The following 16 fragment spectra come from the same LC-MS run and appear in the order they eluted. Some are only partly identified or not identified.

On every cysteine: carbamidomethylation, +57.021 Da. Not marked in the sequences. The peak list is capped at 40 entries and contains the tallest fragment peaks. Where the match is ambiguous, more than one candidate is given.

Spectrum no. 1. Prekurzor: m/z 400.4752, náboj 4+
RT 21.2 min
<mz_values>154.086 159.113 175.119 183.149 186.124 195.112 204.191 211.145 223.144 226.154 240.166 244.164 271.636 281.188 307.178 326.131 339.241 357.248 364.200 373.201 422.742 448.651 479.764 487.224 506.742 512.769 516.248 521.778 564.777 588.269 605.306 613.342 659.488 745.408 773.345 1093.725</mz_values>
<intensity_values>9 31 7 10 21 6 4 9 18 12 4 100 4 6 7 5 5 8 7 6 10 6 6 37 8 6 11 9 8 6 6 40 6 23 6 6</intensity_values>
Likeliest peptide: SRQDTQGKEPIIPK via the M+2 peak
Posterior probability: 90%
Other contenders: -
Elemental formula: C68H117N21O23 | Calculated monoisotopic mass: 1595.8631 Da | Share of listed intensity explained: 55% | Taxon: Salmo salar | Neutral mass: 1597.872 Da (M+2 peak) | Stretches of unproven order: S1-Q3, Q6-G7, K8-I11, P13-K14
Labelled peaks:
- int. PI-CO, 183.149
- int. GK, 186.124
- int. PI, 211.145
- y2-H2O, 226.154
- y2, 244.164
- y3, 357.248
- b4, 487.224
- b9-H2O^2+, 506.742
- b5, 588.269
- y11^2+, 613.342
- b7, 773.345

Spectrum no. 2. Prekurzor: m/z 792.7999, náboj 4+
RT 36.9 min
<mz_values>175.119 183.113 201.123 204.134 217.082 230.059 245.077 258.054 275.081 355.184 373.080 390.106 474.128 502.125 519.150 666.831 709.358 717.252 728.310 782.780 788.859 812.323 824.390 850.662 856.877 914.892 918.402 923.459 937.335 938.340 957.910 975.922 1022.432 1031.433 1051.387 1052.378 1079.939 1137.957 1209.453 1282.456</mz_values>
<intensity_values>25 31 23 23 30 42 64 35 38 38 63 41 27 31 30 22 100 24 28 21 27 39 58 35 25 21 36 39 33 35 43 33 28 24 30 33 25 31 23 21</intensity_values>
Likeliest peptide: CNDEVDCDDESDEKDCEQVDYRQDK via the M+2 peak
Posterior probability: 90%
Other contenders: -
Elemental formula: C121H184N36O58S3 | Calculated monoisotopic mass: 3165.1717 Da | Share of listed intensity explained: 52% | Taxon: Salmo salar | Neutral mass: 3167.170 Da (M+2 peak) | Stretches of unproven order: C1-N2, V5-D8, S11-D12, E13-K14, D15-Q18, Y21-K25
Labelled peaks:
- int. ES, 217.082
- int. DE, 245.077
- b2-NH3, 258.054
- b2, 275.081
- y5^2+, 355.184
- b3-NH3, 373.080
- b3, 390.106
- b4-NH3, 502.125
- b4, 519.150
- y5, 709.358
- y11^2+, 728.310
- y6, 824.390
- y13^2+, 856.877
- y7, 923.459
- y15^2+, 957.910
- y16^2+, 1022.432
- y17^2+, 1079.939

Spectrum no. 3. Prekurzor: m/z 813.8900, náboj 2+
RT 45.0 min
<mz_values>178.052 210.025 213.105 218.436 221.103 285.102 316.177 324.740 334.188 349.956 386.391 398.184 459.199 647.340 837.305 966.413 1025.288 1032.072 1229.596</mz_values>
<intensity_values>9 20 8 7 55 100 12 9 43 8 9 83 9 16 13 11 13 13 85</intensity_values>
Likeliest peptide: M(ox)HLPELQDGDQTVK
Posterior probability: 55%
Other contenders: another sequence or form - 45%
Neutral mass: 1625.765 Da
Labelled peaks:
- b2-CH4SO, 221.103
- b2, 285.102
- b3-CH4SO, 334.188
- b3, 398.184
- y6, 647.340
- y11, 1229.596

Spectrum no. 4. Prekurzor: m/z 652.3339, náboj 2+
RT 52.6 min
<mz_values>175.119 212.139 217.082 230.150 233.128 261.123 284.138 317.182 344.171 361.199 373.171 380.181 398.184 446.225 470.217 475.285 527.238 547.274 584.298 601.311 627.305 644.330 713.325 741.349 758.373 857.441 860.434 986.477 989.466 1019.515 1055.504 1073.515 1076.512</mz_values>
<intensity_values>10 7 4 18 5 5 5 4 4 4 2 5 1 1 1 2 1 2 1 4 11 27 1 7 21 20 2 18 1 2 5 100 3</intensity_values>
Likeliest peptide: TKSEVNPWWR via the M+1 peak
Posterior probability: 99%
Other contenders: -
Elemental formula: C60H87N17O16 | Calculated monoisotopic mass: 1301.6517 Da | Share of listed intensity explained: 91% | Taxon: Salmo salar | Neutral mass: 1302.653 Da (M+1 peak) | Stretches of unproven order: none
Labelled peaks:
- y1, 175.119
- b2-H2O, 212.139
- int. SE, 217.082
- b2, 230.150
- int. PW, 284.138
- b3, 317.182
- y2-NH3, 344.171
- y2, 361.199
- int. NPW, 398.184
- b4, 446.225
- int. PWW, 470.217
- y3, 547.274
- y9^2+, 601.311
- y4-NH3, 627.305
- y4, 644.330
- y5-NH3, 741.349
- y5, 758.373
- y6, 857.441
- y7, 986.477
- y8-H2O, 1055.504
- y8, 1073.515

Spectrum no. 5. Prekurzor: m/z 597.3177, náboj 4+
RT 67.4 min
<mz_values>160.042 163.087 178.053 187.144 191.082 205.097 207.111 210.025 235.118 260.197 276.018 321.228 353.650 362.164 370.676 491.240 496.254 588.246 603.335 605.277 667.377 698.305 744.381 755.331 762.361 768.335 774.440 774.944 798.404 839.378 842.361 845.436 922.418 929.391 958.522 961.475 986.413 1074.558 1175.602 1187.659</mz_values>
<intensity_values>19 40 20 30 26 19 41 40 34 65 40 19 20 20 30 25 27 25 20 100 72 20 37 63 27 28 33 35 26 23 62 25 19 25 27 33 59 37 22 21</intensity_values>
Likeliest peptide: PHAGQNYATISGLRPGTEYIIK
Posterior probability: 90%
Other contenders: -
Elemental formula: C107H168N30O32 | Calculated monoisotopic mass: 2385.2441 Da | Share of listed intensity explained: 36% | Neutral mass: 2385.242 Da | Stretches of unproven order: P1-H2, A3-Q5, T9-I10, S11-Y19, I21-K22
Labelled peaks:
- y3^2+, 187.144
- b2, 235.118
- y2, 260.197
- b5, 491.240
- b6-NH3, 588.246
- b6, 605.277
- y12^2+, 667.377
- b7, 768.335
- y14^2+, 774.440
- y14^2+ 13C, 774.944
- b8, 839.378
- b9-H2O, 922.418

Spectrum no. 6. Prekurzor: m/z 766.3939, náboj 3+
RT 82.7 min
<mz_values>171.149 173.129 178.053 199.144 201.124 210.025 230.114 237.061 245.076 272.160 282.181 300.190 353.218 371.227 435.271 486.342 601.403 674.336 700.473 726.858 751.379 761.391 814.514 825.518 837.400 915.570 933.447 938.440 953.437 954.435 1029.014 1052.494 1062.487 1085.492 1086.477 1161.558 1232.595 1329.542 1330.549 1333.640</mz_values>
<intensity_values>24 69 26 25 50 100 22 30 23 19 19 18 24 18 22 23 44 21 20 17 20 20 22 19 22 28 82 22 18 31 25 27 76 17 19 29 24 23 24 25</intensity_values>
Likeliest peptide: TQIM(ox)KEGLVDINTYQNWAR via the M+1 peak
Posterior probability: 75%
Other contenders: another sequence or form - 25%
Neutral mass: 2296.160 Da (M+1 peak)
Labelled peaks:
- b2, 230.114
- y5, 674.336
- y6, 837.400
- y7, 938.440
- y8, 1052.494

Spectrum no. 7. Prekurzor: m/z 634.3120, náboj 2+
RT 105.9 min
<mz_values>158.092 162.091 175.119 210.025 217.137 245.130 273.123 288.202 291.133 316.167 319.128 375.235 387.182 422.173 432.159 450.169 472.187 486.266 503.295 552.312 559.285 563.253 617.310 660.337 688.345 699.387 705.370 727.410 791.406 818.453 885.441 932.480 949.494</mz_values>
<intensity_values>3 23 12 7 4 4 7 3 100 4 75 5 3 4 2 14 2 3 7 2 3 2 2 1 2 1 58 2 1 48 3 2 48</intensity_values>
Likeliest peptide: (+26)-EYMIAMQSLR
Posterior probability: 90%
Other contenders: -
Calculated monoisotopic mass: 1266.6101 Da | Share of listed intensity explained: 87% | Neutral mass: 1266.609 Da | Stretches of unproven order: E1-Y2, A5-M6
Labelled peaks:
- y1-NH3, 158.092
- y1, 175.119
- int. MI-CO, 217.137
- int. MI, 245.130
- y2, 288.202
- a2, 291.133
- int. MIA, 316.167
- b2, 319.128
- y3, 375.235
- a3, 422.173
- b3-H2O, 432.159
- b3, 450.169
- y4-NH3, 486.266
- y4, 503.295
- b4, 563.253
- y5-NH3, 617.310
- y6-NH3, 688.345
- y6, 705.370
- y7, 818.453
- y8, 949.494

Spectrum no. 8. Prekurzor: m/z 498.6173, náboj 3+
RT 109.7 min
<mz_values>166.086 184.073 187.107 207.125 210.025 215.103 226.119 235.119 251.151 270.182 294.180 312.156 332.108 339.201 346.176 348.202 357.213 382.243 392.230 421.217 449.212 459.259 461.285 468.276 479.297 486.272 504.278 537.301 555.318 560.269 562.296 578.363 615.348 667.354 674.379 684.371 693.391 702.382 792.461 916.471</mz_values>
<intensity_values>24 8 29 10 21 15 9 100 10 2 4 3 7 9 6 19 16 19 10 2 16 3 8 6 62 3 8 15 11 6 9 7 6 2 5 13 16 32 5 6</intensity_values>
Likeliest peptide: DKLPTFVDVPHLL
Posterior probability: 99%
Other contenders: -
Elemental formula: C71H112N16O19 | Calculated monoisotopic mass: 1492.8290 Da | Share of listed intensity explained: 79% | Taxon: Salmo salar | Neutral mass: 1492.830 Da | Stretches of unproven order: D1-L3, P4-T5, H11-L13
Labelled peaks:
- int. VD-CO, 187.107
- int. PH-CO, 207.125
- int. VD, 215.103
- b2-H2O, 226.119
- int. PH, 235.119
- int. HL, 251.151
- int. DVP, 312.156
- b3-H2O, 339.201
- int. PTF, 346.176
- int. PHL, 348.202
- b3, 357.213
- y3, 382.243
- int. DVPH, 449.212
- int. LPTF, 459.259
- y4-H2O, 461.285
- y4, 479.297
- b5-H2O, 537.301
- b5, 555.318
- int. PTFVD, 560.269
- y5, 578.363
- b6-H2O, 684.371
- y6, 693.391
- b6, 702.382
- y7, 792.461
- b8, 916.471

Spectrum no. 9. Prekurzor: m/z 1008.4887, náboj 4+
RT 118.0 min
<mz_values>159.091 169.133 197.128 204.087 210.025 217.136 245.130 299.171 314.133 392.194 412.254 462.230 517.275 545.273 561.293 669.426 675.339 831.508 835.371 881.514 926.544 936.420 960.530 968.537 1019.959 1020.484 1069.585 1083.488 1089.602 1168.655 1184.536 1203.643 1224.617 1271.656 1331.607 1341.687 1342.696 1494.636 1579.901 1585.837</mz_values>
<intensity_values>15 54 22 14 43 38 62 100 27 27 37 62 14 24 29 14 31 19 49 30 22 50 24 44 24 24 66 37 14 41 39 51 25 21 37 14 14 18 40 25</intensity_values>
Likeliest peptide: KVITNIGEAYNPDTGVFTAPVGGAYYFTFTCNVGNSGK via the M+1 peak
Posterior probability: 90%
Other contenders: -
Elemental formula: C182H269N45O57S | Calculated monoisotopic mass: 4028.9255 Da | Share of listed intensity explained: 38% | Neutral mass: 4029.926 Da (M+1 peak) | Stretches of unproven order: K1-I6, G7-A9, P12-A19, P20-Y26, G34-K38
Labelled peaks:
- int. PDT, 314.133
- y5, 462.230
- int. PVGGAY, 545.273
- y6, 561.293
- b6, 669.426
- y7, 675.339
- y8, 835.371
- b9, 926.544
- y9, 936.420
- y19^2+, 1019.959
- y10, 1083.488
- b10, 1089.602
- y11, 1184.536
- b11, 1203.643
- y12, 1331.607

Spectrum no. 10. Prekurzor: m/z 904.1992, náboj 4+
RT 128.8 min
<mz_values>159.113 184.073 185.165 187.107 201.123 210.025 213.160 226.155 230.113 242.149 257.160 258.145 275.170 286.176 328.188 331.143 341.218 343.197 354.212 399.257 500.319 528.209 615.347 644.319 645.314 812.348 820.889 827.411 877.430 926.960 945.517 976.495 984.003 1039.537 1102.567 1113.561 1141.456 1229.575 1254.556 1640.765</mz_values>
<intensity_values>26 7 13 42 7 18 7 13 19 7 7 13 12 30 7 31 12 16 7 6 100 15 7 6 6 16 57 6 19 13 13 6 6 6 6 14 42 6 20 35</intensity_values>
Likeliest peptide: SVVLDQANNFQAMTQLVIPEWDHFVDDPKQK via the M+1 peak
Posterior probability: 80%
Other contenders: another sequence or form - 20%
Neutral mass: 3612.768 Da (M+1 peak)
Labelled peaks:
- a2, 159.113
- int. VL-CO, 185.165
- b2, 187.107
- int. VL, 213.160
- int. PK, 226.155
- int. TQ, 230.113
- y4-NH3^2+, 242.149
- y2-H2O, 257.160
- y2-NH3, 258.145
- y2, 275.170
- b3, 286.176
- int. VLD, 328.188
- int. QAM, 331.143
- int. QLV, 341.218
- int. TQL, 343.197
- int. PKQ, 354.212
- b4, 399.257
- y4, 500.319
- int. PEWD, 528.209
- y5, 615.347
- y13^2+, 820.889
- b8, 827.411
- y14^2+, 877.430
- y15^2+, 926.960
- y8, 976.495
- y9, 1113.561
- y13, 1640.765

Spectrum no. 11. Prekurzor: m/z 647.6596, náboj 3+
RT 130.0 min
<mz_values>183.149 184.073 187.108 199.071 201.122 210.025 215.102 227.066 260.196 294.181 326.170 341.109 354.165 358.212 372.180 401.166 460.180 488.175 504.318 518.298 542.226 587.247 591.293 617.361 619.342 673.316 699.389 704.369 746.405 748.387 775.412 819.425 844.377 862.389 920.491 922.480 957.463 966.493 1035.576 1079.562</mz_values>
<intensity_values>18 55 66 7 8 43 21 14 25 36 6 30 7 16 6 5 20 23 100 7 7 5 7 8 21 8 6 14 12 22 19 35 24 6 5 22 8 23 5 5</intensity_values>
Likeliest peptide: EDNFVKELFAEDPLFK
Posterior probability: 90%
Other contenders: -
Elemental formula: C91H133N19O28 | Calculated monoisotopic mass: 1939.9567 Da | Share of listed intensity explained: 49% | Taxon: Salmo salar | Neutral mass: 1939.957 Da | Stretches of unproven order: E1-E7, P13-L14, F15-K16
Labelled peaks:
- b2-H2O, 227.066
- y2, 294.181
- int. DPL, 326.170
- b3-H2O, 341.109
- int. PLF, 358.212
- b4-H2O, 488.175
- y4, 504.318
- int. KELF, 518.298
- b5-H2O, 587.247
- y5, 619.342
- y6, 748.387
- y7, 819.425
- b7-H2O, 844.377
- b7, 862.389
- b8-H2O, 957.463
- y8, 966.493

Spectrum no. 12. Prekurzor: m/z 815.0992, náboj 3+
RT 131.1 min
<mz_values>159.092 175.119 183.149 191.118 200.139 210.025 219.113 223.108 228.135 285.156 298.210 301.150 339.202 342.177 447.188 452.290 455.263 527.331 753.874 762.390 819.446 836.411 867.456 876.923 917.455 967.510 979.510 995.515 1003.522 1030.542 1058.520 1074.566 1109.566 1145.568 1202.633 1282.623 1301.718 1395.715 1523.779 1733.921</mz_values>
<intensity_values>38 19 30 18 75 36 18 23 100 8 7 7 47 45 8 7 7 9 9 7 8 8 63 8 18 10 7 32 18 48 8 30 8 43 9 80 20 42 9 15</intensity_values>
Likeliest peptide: NLNLGPTPIQIHDLTYMFLSR
Posterior probability: 99%
Other contenders: -
Elemental formula: C111H175N29O31S | Calculated monoisotopic mass: 2442.2730 Da | Share of listed intensity explained: 64% | Neutral mass: 2442.276 Da | Stretches of unproven order: N1-L2, G5-T7, P8-I9, T15-S20
Labelled peaks:
- y1, 175.119
- a2, 200.139
- b2, 228.135
- int. NLG, 285.156
- int. PIQ, 339.202
- b3, 342.177
- int. PIQI, 452.290
- b4, 455.263
- y12-NH3^2+, 753.874
- y12^2+, 762.390
- y14^2+, 867.456
- y7, 917.455
- y8, 1030.542
- y9, 1145.568
- y10, 1282.623
- y11, 1395.715
- y12, 1523.779
- y14, 1733.921

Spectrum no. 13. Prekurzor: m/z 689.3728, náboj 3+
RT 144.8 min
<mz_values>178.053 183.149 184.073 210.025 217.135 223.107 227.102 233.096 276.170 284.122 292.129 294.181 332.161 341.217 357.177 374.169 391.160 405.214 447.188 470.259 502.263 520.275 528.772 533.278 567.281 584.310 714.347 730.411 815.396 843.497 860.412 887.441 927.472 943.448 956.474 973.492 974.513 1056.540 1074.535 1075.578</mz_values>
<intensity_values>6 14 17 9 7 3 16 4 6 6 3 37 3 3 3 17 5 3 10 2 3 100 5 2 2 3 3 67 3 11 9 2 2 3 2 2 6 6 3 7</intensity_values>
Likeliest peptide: LNLENFEITM(ox)LPIPEFK via the M+2 peak
Posterior probability: 90%
Other contenders: -
Elemental formula: C96H150N20O28S | Calculated monoisotopic mass: 2063.0649 Da | Share of listed intensity explained: 73% | Taxon: Salmo salar | Neutral mass: 2065.097 Da (M+2 peak) | Stretches of unproven order: L1-L3, N5-E7, P12-I13, P14-E15, F16-K17
Labelled peaks:
- int. PE, 227.102
- y2-H2O, 276.170
- y2, 294.181
- b3, 341.217
- int. NLE, 357.177
- int. PEF, 374.169
- int. ENF, 391.160
- y3-H2O, 405.214
- b4, 470.259
- y4-H2O, 502.263
- y4, 520.275
- b5-NH3, 567.281
- int. PIPEF, 584.310
- b6-NH3, 714.347
- y6, 730.411
- y7, 843.497
- b7, 860.412
- b8-NH3, 956.474
- b8, 973.492
- b9-H2O, 1056.540
- b9, 1074.535

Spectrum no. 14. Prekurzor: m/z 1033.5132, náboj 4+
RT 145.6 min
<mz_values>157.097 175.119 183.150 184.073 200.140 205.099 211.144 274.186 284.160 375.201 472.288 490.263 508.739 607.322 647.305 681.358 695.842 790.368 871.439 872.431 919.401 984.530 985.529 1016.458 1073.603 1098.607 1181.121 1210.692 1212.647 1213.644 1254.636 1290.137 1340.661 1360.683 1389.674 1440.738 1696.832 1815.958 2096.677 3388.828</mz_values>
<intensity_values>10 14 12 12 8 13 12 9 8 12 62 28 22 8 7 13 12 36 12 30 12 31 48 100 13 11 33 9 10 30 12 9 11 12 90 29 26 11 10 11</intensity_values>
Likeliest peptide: TMQGGVGGFEGEVSLTAFVLIAMHHAVPLYPEGQDSEVR via the M+2 peak
Posterior probability: 90%
Other contenders: -
Elemental formula: C183H282N48O57S2 | Calculated monoisotopic mass: 4128.0085 Da | Share of listed intensity explained: 56% | Taxon: Salmo salar | Neutral mass: 4130.024 Da (M+2 peak) | Stretches of unproven order: T1-V13, S14-L15, V19-H24, H25-V27, P28-Y30, G33-D35, S36-E37
Labelled peaks:
- int. GV, 157.097
- y1, 175.119
- int. PL-CO, 183.150
- a2, 205.099
- int. PL, 211.144
- y2, 274.186
- y4, 490.263
- y9^2+, 508.739
- y7, 790.368
- y8, 919.401
- y9, 1016.458
- y21^2+, 1181.121
- y22^2+, 1254.636
- y23^2+, 1290.137
- y24^2+, 1340.661
- y12, 1389.674
- y26^2+, 1440.738
- y15, 1696.832

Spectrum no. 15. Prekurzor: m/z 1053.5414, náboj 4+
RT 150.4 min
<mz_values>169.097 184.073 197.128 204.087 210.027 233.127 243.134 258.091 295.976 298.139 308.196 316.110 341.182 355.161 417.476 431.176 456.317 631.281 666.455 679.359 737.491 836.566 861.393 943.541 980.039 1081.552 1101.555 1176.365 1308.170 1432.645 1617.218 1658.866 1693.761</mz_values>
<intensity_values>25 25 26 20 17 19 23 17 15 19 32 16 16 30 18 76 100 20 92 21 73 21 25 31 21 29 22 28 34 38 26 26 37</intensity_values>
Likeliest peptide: LSGYSYRVEDFDPYPCLPYPPIIEEELEVAPLPVLK via the M+3 peak
Posterior probability: 60%
Other contenders: another sequence or form - 40%
Neutral mass: 4210.136 Da (M+3 peak)
Labelled peaks:
- int. PPI, 308.196
- y4, 456.317
- y6, 666.455
- y7, 737.491
- y8, 836.566
- y17^2+, 943.541
- b12, 1432.645

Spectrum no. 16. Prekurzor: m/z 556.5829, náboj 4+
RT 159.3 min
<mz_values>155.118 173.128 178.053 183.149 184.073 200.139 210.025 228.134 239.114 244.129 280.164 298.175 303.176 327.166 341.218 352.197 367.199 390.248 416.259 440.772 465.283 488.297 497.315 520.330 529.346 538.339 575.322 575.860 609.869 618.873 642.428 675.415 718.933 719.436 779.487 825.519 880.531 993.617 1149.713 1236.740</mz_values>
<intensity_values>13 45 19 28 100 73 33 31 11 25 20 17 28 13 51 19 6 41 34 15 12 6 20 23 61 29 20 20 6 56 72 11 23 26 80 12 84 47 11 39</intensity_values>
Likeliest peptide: NLLFSPISISGVLTHLLLGAR via the M+2 peak
Posterior probability: 99%
Other contenders: -
Elemental formula: C103H173N27O27 | Calculated monoisotopic mass: 2220.2994 Da | Share of listed intensity explained: 75% | Neutral mass: 2222.302 Da (M+2 peak) | Stretches of unproven order: N1-L2, F4-S5, P6-I7, G11-V12, G19-R21
Labelled peaks:
- a2, 200.139
- b2, 228.134
- int. TH, 239.114
- int. SGV, 244.129
- int. SPI-H2O, 280.164
- int. SPI, 298.175
- y3, 303.176
- b3, 341.218
- int. LTH, 352.197
- y7^2+, 390.248
- y4, 416.259
- y8^2+, 440.772
- int. LTHL, 465.283
- y9^2+, 497.315
- y5, 529.346
- y10-NH3^2+, 538.339
- b5, 575.322
- y12-H2O^2+, 609.869
- y12^2+, 618.873
- y6, 642.428
- y13^2+, 675.415
- y14^2+, 718.933
- y14^2+ 13C, 719.436
- y7, 779.487
- y8, 880.531
- y9, 993.617
- y11, 1149.713
- y12, 1236.740

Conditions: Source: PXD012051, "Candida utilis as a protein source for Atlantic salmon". The sample was sourced from Salmo salar. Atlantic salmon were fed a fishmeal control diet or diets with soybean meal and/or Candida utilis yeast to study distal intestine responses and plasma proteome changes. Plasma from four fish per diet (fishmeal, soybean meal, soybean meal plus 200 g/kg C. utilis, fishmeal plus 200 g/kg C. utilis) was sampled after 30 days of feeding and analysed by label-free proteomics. Plasma diluted to 40 µg protein, in-solution trypsin digestion, ZipTip C18 cleanup; nanoLC on 50 cm Acclaim PepMap C18 coupled to Q Exactive, DDA top-10 HCD, label-free MS1 quantification with MaxQuant. The sample: material: blood plasma. Digestion: trypsin. The data come from Q Exactive.